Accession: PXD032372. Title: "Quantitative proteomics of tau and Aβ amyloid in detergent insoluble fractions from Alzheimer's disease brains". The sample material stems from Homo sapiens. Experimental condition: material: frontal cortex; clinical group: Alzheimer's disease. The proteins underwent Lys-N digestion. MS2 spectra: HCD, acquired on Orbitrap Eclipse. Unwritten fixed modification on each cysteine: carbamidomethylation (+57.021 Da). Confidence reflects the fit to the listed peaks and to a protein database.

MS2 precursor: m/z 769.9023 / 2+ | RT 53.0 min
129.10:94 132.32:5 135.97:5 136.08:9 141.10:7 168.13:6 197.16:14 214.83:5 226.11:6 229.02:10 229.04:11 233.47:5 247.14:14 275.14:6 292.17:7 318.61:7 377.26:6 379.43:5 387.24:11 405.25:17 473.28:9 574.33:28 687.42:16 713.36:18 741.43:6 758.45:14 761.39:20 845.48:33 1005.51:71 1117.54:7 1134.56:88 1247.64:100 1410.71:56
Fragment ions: 473.28 -> y(4); 574.33 -> y(5) +T; 687.42 -> y(6) +L; 758.45 -> y(7) +A; 845.48 -> y(8) +S; 1005.51 -> y(9) +C; 1134.56 -> y(10) +E; 1247.64 -> y(11) +L; 1410.71 -> y(12) +Y; 292.17 -> b(2) +KY; 405.25 -> b(3) +L; 741.43 -> y(7)-NH3; 1117.54 -> y(10)-NH3; 275.14 -> b(2)-NH3; 387.24 -> b(3)-H2O; 377.26 -> a(3); 761.39 -> p-NH3^2; 136.08 -> immonium Y
Best candidate: KYLECSALTQRGL
Chance of being right: 0.99
Not ruled out: n/a
Modified residues: only the fixed ones
Elemental formula: C66H111N19O21S
Calculated monoisotopic mass: 1537.7923 Da
Precursor mass error: -1.4 ppm
Backbone bonds with an ion: 9 of 12
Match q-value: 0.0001
Order not fixed by the main ion series: Q10-L13